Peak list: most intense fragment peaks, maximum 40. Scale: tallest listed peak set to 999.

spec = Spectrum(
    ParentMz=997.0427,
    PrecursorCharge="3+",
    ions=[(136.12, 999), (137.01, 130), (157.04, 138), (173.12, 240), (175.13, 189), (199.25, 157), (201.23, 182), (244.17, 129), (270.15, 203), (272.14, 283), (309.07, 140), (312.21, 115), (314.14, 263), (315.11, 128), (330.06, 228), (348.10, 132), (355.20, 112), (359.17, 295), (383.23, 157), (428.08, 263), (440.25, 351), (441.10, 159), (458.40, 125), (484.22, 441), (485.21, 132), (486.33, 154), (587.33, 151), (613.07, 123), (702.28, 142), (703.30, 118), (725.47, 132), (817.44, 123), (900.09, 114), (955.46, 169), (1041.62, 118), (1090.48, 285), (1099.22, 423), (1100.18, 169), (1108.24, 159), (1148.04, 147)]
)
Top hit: unassigned
Precursor neutral mass: 2988.106 Da

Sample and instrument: The sample was taken from Mus musculus. Acquired on Orbitrap Fusion Lumos. Fragments were measured at unit resolution, so match them within 0.5 m/z.